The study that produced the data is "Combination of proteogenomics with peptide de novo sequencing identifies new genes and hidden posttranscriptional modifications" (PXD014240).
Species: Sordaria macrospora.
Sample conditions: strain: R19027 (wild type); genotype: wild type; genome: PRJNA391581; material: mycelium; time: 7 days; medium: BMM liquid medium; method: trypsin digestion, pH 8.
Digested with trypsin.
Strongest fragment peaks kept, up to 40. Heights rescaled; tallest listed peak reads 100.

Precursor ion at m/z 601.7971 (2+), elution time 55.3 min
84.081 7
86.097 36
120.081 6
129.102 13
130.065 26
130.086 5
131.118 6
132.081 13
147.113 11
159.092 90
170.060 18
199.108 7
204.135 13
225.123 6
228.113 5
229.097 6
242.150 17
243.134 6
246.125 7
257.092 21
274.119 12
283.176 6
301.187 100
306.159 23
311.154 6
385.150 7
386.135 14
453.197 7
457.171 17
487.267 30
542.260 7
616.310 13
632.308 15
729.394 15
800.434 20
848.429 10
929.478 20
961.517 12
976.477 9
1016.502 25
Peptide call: WSEALEWPGK
Posterior probability: 99%
Formula: C57H79N13O16; Calculated monoisotopic mass: 1201.5768 Da; Precursor mass error: +2.4 ppm; Cleavages seen: 9 of 9; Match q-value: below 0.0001; Taxon: Sordaria macrospora; Neutral mass: 1201.580 Da; Cleavage: one end was not made by the enzyme; Residues whose order the peaks leave open: none
What each peak is:
84.081 7 Imm-K-NH3
86.097 36 Imm-L/I
120.081 6 none
129.102 13 y1-H2O
130.065 26 none
130.086 5 y1-NH3
131.118 6 none
132.081 13 none
147.113 11 y1
159.092 90 Imm-W
170.060 18 none
199.108 7 none
204.135 13 y2
225.123 6 int(LE-H2O)
228.113 5 none
229.097 6 none
242.150 17 none
243.134 6 int(LE)
246.125 7 a2
257.092 21 none
274.119 12 b2
283.176 6 y3-H2O
301.187 100 y3
306.159 23 none
311.154 6 none
385.150 7 b3-H2O
386.135 14 none
453.197 7 none
457.171 17 none
487.267 30 y4
542.260 7 none
616.310 13 y5
632.308 15 none
729.394 15 y6
800.434 20 y7
848.429 10 none
929.478 20 y8
961.517 12 none
976.477 9 none
1016.502 25 y9